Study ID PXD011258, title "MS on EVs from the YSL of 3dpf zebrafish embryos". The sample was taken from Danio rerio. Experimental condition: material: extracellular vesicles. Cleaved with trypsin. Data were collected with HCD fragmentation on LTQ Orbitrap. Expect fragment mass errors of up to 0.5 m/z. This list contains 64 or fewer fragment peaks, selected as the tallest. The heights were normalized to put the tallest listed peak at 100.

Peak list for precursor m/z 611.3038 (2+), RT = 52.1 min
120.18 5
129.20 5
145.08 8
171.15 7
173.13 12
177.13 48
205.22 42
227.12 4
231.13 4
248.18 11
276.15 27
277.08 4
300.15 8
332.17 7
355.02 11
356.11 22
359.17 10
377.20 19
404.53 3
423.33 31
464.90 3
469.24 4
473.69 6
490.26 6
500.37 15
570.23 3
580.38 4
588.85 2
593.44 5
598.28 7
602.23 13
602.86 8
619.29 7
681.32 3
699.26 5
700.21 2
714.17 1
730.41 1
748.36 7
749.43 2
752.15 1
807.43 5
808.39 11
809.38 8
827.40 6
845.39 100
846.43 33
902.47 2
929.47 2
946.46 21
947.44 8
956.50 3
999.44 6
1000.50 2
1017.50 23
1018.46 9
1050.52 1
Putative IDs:
#1 GFATPEEIETK [very high]
PTMs: none
Elemental formula: C54H84N12O20
Precursor mass error: +0.5 ppm
Explained intensity: 71%
Bonds covered: 6 of 10
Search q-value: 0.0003
From protein: Solute carrier family 43 member 1a (slc43a1a, F2Z4V7)
Location: 223-233
Organism: Danio rerio
Observed mass: 1220.593 Da
Order not fixed by the main ion series: G1-F2, I8-K11
Fragment annotation: 845.39 [y7], 177.13 [a2], 205.22 [b2], 846.43 [y7 13C], 423.33 [y7²⁺], 276.15 [b3], 1017.50 [y9], 946.46 [y8], 377.20 [y3 or b4], 500.37 [y9-H2O²⁺], 248.18 [y2 or a3], 359.17 [b4-H2O or y3-H2O], 1018.46 [y9 13C], 947.44 [y8 13C], 619.29 [y5], 748.36 [y6], 490.26 [y4], 473.69 [y8²⁺], 999.44 [y9-H2O], 120.18 [imm(F)], 231.13 [y2-NH3], 956.50 [b9-H2O], 749.43 [y6 13C], 929.47 [y8-NH3], 730.41 [y6-H2O]